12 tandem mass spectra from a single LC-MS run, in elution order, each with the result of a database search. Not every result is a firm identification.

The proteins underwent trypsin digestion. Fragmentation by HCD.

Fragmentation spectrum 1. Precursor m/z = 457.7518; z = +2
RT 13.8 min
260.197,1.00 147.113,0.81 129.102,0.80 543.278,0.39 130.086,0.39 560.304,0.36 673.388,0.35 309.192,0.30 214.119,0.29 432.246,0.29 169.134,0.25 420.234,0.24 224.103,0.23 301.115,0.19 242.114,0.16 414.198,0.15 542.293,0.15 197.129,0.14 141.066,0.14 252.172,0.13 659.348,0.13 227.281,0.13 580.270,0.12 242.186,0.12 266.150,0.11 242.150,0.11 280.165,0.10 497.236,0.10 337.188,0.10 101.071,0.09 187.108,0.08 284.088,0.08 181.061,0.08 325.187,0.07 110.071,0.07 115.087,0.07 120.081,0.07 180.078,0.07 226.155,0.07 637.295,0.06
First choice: GT[-18.0106]TLQGDLK
Probability correct: 75%
Not ruled out: GTT[-18.0106]LQGDLK (prob. 10%)
Observed mass: 913.489 Da
Peak labels, taking the likeliest candidate:
260.197,1.00[y2] 147.113,0.81[y1] 129.102,0.80[y1-H2O] 543.278,0.39[y5-NH3] 130.086,0.39[y1-NH3] 560.304,0.36[y5] 673.388,0.35[y6] 309.192,0.30[?] 214.119,0.29[a3] 432.246,0.29[y4] 169.134,0.25[?] 420.234,0.24[y8-H2O²⁺] 224.103,0.23[b3-H2O] 301.115,0.19[QGD internal] 242.114,0.16[b3] 414.198,0.15[LQGD internal] 542.293,0.15[y5-H2O] 197.129,0.14[?] 141.066,0.14[b2] 252.172,0.13[?] 659.348,0.13[?] 227.281,0.13[?] 580.270,0.12[?] 242.186,0.12[y2-H2O] 266.150,0.11[?] 242.150,0.11[LQ internal] 280.165,0.10[?] 497.236,0.10[?] 337.188,0.10[b4-H2O] 101.071,0.09[imm Q] 187.108,0.08[?] 284.088,0.08[?] 181.061,0.08[?] 325.187,0.07[?] 110.071,0.07[?] 115.087,0.07[?] 120.081,0.07[?] 180.078,0.07[?] 226.155,0.07[?] 637.295,0.06[b7-H2O]

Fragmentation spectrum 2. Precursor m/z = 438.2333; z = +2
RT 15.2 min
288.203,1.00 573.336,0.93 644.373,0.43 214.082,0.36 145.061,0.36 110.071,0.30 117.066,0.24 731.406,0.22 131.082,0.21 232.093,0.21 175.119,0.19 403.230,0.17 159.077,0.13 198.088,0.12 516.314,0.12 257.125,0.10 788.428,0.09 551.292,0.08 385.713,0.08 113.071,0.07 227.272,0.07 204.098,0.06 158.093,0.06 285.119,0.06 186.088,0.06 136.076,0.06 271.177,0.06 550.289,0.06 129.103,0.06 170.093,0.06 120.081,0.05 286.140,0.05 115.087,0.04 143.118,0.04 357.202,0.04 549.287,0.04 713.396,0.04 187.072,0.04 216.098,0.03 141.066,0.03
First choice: SGSAGLDLR
Probability correct: 99%
Observed mass: 874.452 Da
Peak labels:
288.203,1.00[y2] 573.336,0.93[y5] 644.373,0.43[y6] 214.082,0.36[b3-H2O] 145.061,0.36[b2] 110.071,0.30[?] 117.066,0.24[a2] 731.406,0.22[y7] 131.082,0.21[SA-CO internal] 232.093,0.21[b3] 175.119,0.19[y1] 403.230,0.17[y3] 159.077,0.13[SA internal] 198.088,0.12[GSA-H2O internal] 516.314,0.12[y4] 257.125,0.10[?] 788.428,0.09[y8] 551.292,0.08[?] 385.713,0.08[y8-H2O²⁺] 113.071,0.07[?] 227.272,0.07[?] 204.098,0.06[a3] 158.093,0.06[y1-NH3] 285.119,0.06[b4-H2O] 186.088,0.06[?] 136.076,0.06[?] 271.177,0.06[y2-NH3] 550.289,0.06[?] 129.103,0.06[?] 170.093,0.06[?] 120.081,0.05[?] 286.140,0.05[GLD internal] 115.087,0.04[?] 143.118,0.04[?] 357.202,0.04[y7-H2O²⁺] 549.287,0.04[?] 713.396,0.04[y7-H2O] 187.072,0.04[?] 216.098,0.03[GSA internal] 141.066,0.03[SA-H2O internal]

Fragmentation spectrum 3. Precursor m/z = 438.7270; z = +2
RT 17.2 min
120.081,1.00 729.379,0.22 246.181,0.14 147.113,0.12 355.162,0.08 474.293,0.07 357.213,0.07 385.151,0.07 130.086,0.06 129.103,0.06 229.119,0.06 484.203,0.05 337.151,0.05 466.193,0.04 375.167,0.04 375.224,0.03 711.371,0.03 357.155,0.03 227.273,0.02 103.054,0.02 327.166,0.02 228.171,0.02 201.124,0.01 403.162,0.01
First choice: FDGT[-18.0106]VEVK
Probability correct: 50%
Not ruled out: FD[-18.0106]GTVEVK (prob. 40%)
Observed mass: 875.439 Da
Peak labels, taking the likeliest candidate:
120.081,1.00[imm F] 729.379,0.22[y7] 246.181,0.14[y2] 147.113,0.12[y1] 355.162,0.08[DGT[-18.0106]V internal] 474.293,0.07[y4] 357.213,0.07[y3-H2O] 385.151,0.07[b4-H2O] 130.086,0.06[y1-NH3] 129.103,0.06[y1-H2O] 229.119,0.06[VE internal] 484.203,0.05[?] 337.151,0.05[?] 466.193,0.04[?] 375.167,0.04[a4] 375.224,0.03[y3] 711.371,0.03[y7-H2O] 357.155,0.03[?] 227.273,0.02[?] 103.054,0.02[?] 327.166,0.02[?] 228.171,0.02[y2-H2O] 201.124,0.01[VE-CO internal] 403.162,0.01[b4]

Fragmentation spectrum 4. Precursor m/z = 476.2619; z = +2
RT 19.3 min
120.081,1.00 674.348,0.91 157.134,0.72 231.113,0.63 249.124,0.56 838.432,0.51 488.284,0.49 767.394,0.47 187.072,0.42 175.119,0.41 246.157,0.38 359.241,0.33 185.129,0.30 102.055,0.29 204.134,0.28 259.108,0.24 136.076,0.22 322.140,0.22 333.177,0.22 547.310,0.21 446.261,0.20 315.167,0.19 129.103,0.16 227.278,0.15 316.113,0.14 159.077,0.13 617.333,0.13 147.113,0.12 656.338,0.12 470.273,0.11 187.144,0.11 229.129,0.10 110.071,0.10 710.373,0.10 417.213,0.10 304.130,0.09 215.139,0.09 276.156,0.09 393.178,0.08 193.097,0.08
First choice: IAGYTLEGK
Probability correct: 99%
Observed mass: 950.509 Da
Peak labels:
120.081,1.00[?] 674.348,0.91[?] 157.134,0.72[a2] 231.113,0.63[?] 249.124,0.56[?] 838.432,0.51[y8] 488.284,0.49[?] 767.394,0.47[y7] 187.072,0.42[?] 175.119,0.41[?] 246.157,0.38[?] 359.241,0.33[?] 185.129,0.30[b2] 102.055,0.29[imm E] 204.134,0.28[y2] 259.108,0.24[?] 136.076,0.22[imm Y] 322.140,0.22[GYT internal] 333.177,0.22[y3] 547.310,0.21[y5] 446.261,0.20[y4] 315.167,0.19[y3-H2O] 129.103,0.16[y1-H2O] 227.278,0.15[?] 316.113,0.14[?] 159.077,0.13[?] 617.333,0.13[?] 147.113,0.12[y1] 656.338,0.12[?] 470.273,0.11[?] 187.144,0.11[?] 229.129,0.10[?] 110.071,0.10[?] 710.373,0.10[y6] 417.213,0.10[?] 304.130,0.09[GYT-H2O internal] 215.139,0.09[?] 276.156,0.09[?] 393.178,0.08[AGYT internal] 193.097,0.08[?]

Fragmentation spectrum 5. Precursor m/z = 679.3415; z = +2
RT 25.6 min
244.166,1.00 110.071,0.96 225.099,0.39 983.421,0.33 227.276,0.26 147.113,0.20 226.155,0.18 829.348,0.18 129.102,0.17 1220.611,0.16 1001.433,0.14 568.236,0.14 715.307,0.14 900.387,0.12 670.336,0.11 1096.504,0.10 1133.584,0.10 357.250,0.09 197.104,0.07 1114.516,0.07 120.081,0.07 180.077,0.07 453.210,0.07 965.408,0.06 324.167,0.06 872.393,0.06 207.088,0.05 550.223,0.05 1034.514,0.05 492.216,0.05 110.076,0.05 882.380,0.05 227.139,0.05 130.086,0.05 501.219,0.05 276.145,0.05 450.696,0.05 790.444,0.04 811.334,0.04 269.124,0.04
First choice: HSVEDFNATLPK
Probability correct: 99%
Observed mass: 1356.668 Da
Peak labels:
244.166,1.00[y2] 110.071,0.96[imm H] 225.099,0.39[b2] 983.421,0.33[b9-H2O] 227.276,0.26[?] 147.113,0.20[y1] 226.155,0.18[y2-H2O] 829.348,0.18[b7] 129.102,0.17[y1-H2O] 1220.611,0.16[y11] 1001.433,0.14[b9] 568.236,0.14[b5] 715.307,0.14[b6] 900.387,0.12[b8] 670.336,0.11[parent-H2O²⁺] 1096.504,0.10[b10-H2O] 1133.584,0.10[y10] 357.250,0.09[y3] 197.104,0.07[a2] 1114.516,0.07[b10] 120.081,0.07[imm F] 180.077,0.07[?] 453.210,0.07[b4] 965.408,0.06[?] 324.167,0.06[b3] 872.393,0.06[a8] 207.088,0.05[b2-H2O] 550.223,0.05[b5-H2O] 1034.514,0.05[y9] 492.216,0.05[b9-H2O²⁺] 110.076,0.05[?] 882.380,0.05[b8-H2O] 227.139,0.05[y2-NH3] 130.086,0.05[y1-NH3] 501.219,0.05[b9²⁺] 276.145,0.05[?] 450.696,0.05[b8²⁺] 790.444,0.04[y7] 811.334,0.04[b7-H2O] 269.124,0.04[?]

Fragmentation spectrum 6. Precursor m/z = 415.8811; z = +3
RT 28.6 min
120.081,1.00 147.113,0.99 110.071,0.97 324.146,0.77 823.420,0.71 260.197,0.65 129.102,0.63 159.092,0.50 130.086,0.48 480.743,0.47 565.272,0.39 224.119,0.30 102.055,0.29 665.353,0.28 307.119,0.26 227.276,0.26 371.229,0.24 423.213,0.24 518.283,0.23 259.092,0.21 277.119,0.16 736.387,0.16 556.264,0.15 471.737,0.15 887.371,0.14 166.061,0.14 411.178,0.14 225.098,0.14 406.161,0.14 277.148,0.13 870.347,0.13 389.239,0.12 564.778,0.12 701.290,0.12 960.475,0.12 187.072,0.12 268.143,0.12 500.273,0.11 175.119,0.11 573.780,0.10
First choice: VWHSAFEELK
Probability correct: 99%
Observed mass: 1244.621 Da
Peak labels:
120.081,1.00[imm F] 147.113,0.99[y1] 110.071,0.97[imm H] 324.146,0.77[WH internal] 823.420,0.71[y7] 260.197,0.65[y2] 129.102,0.63[y1-H2O] 159.092,0.50[imm W] 130.086,0.48[y1-NH3] 480.743,0.47[y8²⁺] 565.272,0.39[y9-NH3²⁺] 224.119,0.30[?] 102.055,0.29[imm E] 665.353,0.28[y5] 307.119,0.26[?] 227.276,0.26[?] 371.229,0.24[y3-H2O] 423.213,0.24[b3] 518.283,0.23[y4] 259.092,0.21[EE internal] 277.119,0.16[FE internal] 736.387,0.16[y6] 556.264,0.15[?] 471.737,0.15[y8-H2O²⁺] 887.371,0.14[?] 166.061,0.14[?] 411.178,0.14[WHS internal] 225.098,0.14[HS internal] 406.161,0.14[FEE internal] 277.148,0.13[?] 870.347,0.13[?] 389.239,0.12[y3] 564.778,0.12[y9-H2O²⁺] 701.290,0.12[?] 960.475,0.12[y8] 187.072,0.12[?] 268.143,0.12[b2-H2O] 500.273,0.11[y4-H2O] 175.119,0.11[?] 573.780,0.10[y9²⁺]

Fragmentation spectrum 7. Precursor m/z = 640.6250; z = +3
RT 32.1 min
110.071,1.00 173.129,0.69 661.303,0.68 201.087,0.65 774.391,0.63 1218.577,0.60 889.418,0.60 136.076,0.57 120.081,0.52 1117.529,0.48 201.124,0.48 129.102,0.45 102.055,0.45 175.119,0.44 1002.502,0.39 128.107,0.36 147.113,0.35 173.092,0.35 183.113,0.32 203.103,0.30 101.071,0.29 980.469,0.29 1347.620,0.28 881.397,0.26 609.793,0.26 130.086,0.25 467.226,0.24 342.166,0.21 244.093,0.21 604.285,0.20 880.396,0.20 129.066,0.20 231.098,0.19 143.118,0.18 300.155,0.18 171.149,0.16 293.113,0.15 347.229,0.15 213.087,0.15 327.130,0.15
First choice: VTEDGAETDLDLGHYER
Probability correct: 99%
Observed mass: 1918.853 Da
Peak labels:
110.071,1.00[imm H] 173.129,0.69[a2] 661.303,0.68[y5] 201.087,0.65[AE internal] 774.391,0.63[y6] 1218.577,0.60[y10] 889.418,0.60[y7] 136.076,0.57[imm Y] 120.081,0.52[?] 1117.529,0.48[y9] 201.124,0.48[b2] 129.102,0.45[?] 102.055,0.45[imm E] 175.119,0.44[y1] 1002.502,0.39[y8] 128.107,0.36[?] 147.113,0.35[?] 173.092,0.35[AE-CO internal] 183.113,0.32[b2-H2O] 203.103,0.30[TE-CO internal] 101.071,0.29[GA-CO internal] 980.469,0.29[?] 1347.620,0.28[y11] 881.397,0.26[?] 609.793,0.26[y10²⁺] 130.086,0.25[?] 467.226,0.24[y3] 342.166,0.21[?] 244.093,0.21[DGA internal] 604.285,0.20[y4] 880.396,0.20[?] 129.066,0.20[GA internal] 231.098,0.19[TE internal] 143.118,0.18[?] 300.155,0.18[?] 171.149,0.16[?] 293.113,0.15[YE internal] 347.229,0.15[?] 213.087,0.15[TE-H2O internal] 327.130,0.15[?]

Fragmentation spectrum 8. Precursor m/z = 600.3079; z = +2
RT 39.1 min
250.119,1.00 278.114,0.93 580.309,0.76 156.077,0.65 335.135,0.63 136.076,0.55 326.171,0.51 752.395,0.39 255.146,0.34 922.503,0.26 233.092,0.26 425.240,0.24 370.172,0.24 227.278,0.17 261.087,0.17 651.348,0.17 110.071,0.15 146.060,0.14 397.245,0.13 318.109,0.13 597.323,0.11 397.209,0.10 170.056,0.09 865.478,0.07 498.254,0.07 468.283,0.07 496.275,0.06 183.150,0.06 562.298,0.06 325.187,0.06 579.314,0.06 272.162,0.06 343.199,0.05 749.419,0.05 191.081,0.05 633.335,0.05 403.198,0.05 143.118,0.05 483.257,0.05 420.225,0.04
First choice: NYGITAPIDVH
Probability correct: 99%
Observed mass: 1198.601 Da
Peak labels:
250.119,1.00[a2] 278.114,0.93[b2] 580.309,0.76[y5] 156.077,0.65[y1] 335.135,0.63[b3] 136.076,0.55[imm Y] 326.171,0.51[PID internal] 752.395,0.39[y7] 255.146,0.34[y2] 922.503,0.26[y9] 233.092,0.26[?] 425.240,0.24[PIDV internal] 370.172,0.24[y3] 227.278,0.17[?] 261.087,0.17[b2-NH3] 651.348,0.17[y6] 110.071,0.15[imm H] 146.060,0.14[?] 397.245,0.13[?] 318.109,0.13[b3-NH3] 597.323,0.11[?] 397.209,0.10[APID internal] 170.056,0.09[?] 865.478,0.07[y8] 498.254,0.07[?] 468.283,0.07[?] 496.275,0.06[?] 183.150,0.06[?] 562.298,0.06[y5-H2O] 325.187,0.06[?] 579.314,0.06[?] 272.162,0.06[GIT internal] 343.199,0.05[GITA internal] 749.419,0.05[?] 191.081,0.05[?] 633.335,0.05[y6-H2O] 403.198,0.05[?] 143.118,0.05[?] 483.257,0.05[y4] 420.225,0.04[?]

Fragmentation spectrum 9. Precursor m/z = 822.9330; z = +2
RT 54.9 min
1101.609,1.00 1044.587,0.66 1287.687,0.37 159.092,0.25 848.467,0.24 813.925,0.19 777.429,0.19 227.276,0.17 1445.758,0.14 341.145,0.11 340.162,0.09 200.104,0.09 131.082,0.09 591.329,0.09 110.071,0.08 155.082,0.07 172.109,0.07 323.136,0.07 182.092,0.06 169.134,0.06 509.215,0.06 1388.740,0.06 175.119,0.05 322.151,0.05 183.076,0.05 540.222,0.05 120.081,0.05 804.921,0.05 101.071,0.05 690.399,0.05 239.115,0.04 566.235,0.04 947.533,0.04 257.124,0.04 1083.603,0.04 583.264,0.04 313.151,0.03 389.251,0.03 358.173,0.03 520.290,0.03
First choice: QAGTWGPVASVAMITR
Probability correct: 99%
Observed mass: 1643.851 Da
Peak labels:
1101.609,1.00[y11] 1044.587,0.66[y10] 1287.687,0.37[y12] 159.092,0.25[imm W] 848.467,0.24[y8] 813.925,0.19[parent-H2O²⁺] 777.429,0.19[y7] 227.276,0.17[?] 1445.758,0.14[y14] 341.145,0.11[b4-NH3] 340.162,0.09[b4-H2O] 200.104,0.09[b2] 131.082,0.09[?] 591.329,0.09[y5] 110.071,0.08[?] 155.082,0.07[GP internal] 172.109,0.07[a2] 323.136,0.07[?] 182.092,0.06[b2-H2O] 169.134,0.06[?] 509.215,0.06[?] 1388.740,0.06[y13] 175.119,0.05[y1] 322.151,0.05[?] 183.076,0.05[b2-NH3] 540.222,0.05[?] 120.081,0.05[?] 804.921,0.05[?] 101.071,0.05[a1] 690.399,0.05[y6] 239.115,0.04[b3-H2O] 566.235,0.04[?] 947.533,0.04[y9] 257.124,0.04[b3] 1083.603,0.04[y11-H2O] 583.264,0.04[b6-H2O] 313.151,0.03[?] 389.251,0.03[y3] 358.173,0.03[b4] 520.290,0.03[y4]

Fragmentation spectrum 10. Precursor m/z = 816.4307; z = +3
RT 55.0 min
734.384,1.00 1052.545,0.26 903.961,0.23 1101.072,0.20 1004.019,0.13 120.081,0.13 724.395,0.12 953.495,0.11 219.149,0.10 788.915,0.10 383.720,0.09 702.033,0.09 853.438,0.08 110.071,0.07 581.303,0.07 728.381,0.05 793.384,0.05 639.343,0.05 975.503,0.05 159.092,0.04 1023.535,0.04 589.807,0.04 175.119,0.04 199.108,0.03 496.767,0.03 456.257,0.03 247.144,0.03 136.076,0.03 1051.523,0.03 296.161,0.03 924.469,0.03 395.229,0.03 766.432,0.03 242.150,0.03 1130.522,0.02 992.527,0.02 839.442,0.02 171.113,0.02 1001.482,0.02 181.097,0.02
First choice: FVPPTVTEEGIVWPEGPRPPSR
Probability correct: 99%
Observed mass: 2446.270 Da
Peak labels:
734.384,1.00[y20³⁺] 1052.545,0.26[y19²⁺] 903.961,0.23[y16²⁺] 1101.072,0.20[y20²⁺] 1004.019,0.13[y18²⁺] 120.081,0.13[imm F] 724.395,0.12[y13²⁺] 953.495,0.11[y17²⁺] 219.149,0.10[a2] 788.915,0.10[y14²⁺] 383.720,0.09[y7²⁺] 702.033,0.09[y19³⁺] 853.438,0.08[y15²⁺] 110.071,0.07[?] 581.303,0.07[?] 728.381,0.05[?] 793.384,0.05[?] 639.343,0.05[y11²⁺] 975.503,0.05[y9-NH3] 159.092,0.04[imm W] 1023.535,0.04[?] 589.807,0.04[y10²⁺] 175.119,0.04[y1] 199.108,0.03[PT internal] 496.767,0.03[y9²⁺] 456.257,0.03[y4] 247.144,0.03[b2] 136.076,0.03[?] 1051.523,0.03[?] 296.161,0.03[PPT internal] 924.469,0.03[?] 395.229,0.03[VPPT internal] 766.432,0.03[y7] 242.150,0.03[?] 1130.522,0.02[?] 992.527,0.02[y9] 839.442,0.02[?] 171.113,0.02[GI internal] 1001.482,0.02[?] 181.097,0.02[PT-H2O internal]

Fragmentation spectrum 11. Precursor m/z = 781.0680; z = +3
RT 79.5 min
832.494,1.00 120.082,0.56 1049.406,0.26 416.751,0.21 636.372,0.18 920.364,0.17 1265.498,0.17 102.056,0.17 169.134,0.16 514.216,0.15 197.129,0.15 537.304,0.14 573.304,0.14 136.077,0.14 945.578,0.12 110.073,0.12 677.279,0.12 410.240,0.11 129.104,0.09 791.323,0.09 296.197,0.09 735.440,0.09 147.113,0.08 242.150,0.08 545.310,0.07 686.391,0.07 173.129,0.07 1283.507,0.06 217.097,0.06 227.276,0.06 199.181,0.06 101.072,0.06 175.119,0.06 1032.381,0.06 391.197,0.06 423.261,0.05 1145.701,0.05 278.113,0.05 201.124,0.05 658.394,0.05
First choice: PTEGEYNEEFSLLPVVNYLK
Probability correct: 90%
Observed mass: 2340.182 Da
Peak labels:
832.494,1.00[y7] 120.082,0.56[imm F] 1049.406,0.26[b9] 416.751,0.21[y7²⁺] 636.372,0.18[y5] 920.364,0.17[b8] 1265.498,0.17[b11-H2O] 102.056,0.17[imm E] 169.134,0.16[PV-CO internal] 514.216,0.15[b5] 197.129,0.15[PV internal] 537.304,0.14[y4] 573.304,0.14[PVVNY internal] 136.077,0.14[imm Y] 945.578,0.12[y8] 110.073,0.12[?] 677.279,0.12[b6] 410.240,0.11[PVVN internal] 129.104,0.09[y1-H2O] 791.323,0.09[b7] 296.197,0.09[PVV internal] 735.440,0.09[y6] 147.113,0.08[y1] 242.150,0.08[?] 545.310,0.07[?] 686.391,0.07[PVVNYL internal] 173.129,0.07[SL-CO internal] 1283.507,0.06[b11] 217.097,0.06[?] 227.276,0.06[?] 199.181,0.06[?] 101.072,0.06[?] 175.119,0.06[?] 1032.381,0.06[b9-NH3] 391.197,0.06[NYL internal] 423.261,0.05[y3] 1145.701,0.05[y10] 278.113,0.05[YN internal] 201.124,0.05[SL internal] 658.394,0.05[?]

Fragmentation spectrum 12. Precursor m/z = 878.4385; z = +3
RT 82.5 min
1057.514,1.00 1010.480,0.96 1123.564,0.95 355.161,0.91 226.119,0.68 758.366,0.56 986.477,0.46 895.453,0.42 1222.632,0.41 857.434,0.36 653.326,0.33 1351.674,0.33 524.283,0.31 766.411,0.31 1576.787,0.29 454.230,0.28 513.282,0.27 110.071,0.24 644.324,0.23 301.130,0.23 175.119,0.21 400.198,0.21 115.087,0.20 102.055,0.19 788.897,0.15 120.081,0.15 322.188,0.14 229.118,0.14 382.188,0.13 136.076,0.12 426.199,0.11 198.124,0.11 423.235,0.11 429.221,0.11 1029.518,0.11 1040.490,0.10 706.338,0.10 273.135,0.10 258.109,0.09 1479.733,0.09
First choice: HYVLMNVEAPQEVIDELETTFR
Probability correct: 99%
Observed mass: 2632.294 Da
Peak labels:
1057.514,1.00[b9] 1010.480,0.96[y8] 1123.564,0.95[y9] 355.161,0.91[PQE internal] 226.119,0.68[PQ internal] 758.366,0.56[b6] 986.477,0.46[b8] 895.453,0.42[y7] 1222.632,0.41[y10] 857.434,0.36[b7] 653.326,0.33[y5] 1351.674,0.33[y11] 524.283,0.31[y4] 766.411,0.31[y6] 1576.787,0.29[y13] 454.230,0.28[PQEV internal] 513.282,0.27[b4] 110.071,0.24[imm H] 644.324,0.23[b5] 301.130,0.23[b2] 175.119,0.21[y1] 400.198,0.21[b3] 115.087,0.20[?] 102.055,0.19[imm E] 788.897,0.15[y13²⁺] 120.081,0.15[imm F] 322.188,0.14[y2] 229.118,0.14[VE internal] 382.188,0.13[b3-H2O] 136.076,0.12[imm Y] 426.199,0.11[EAPQ internal] 198.124,0.11[PQ-CO internal] 423.235,0.11[y3] 429.221,0.11[b7²⁺] 1029.518,0.11[a9] 1040.490,0.10[b9-NH3] 706.338,0.10[b12²⁺] 273.135,0.10[a2] 258.109,0.09[QE internal] 1479.733,0.09[y12]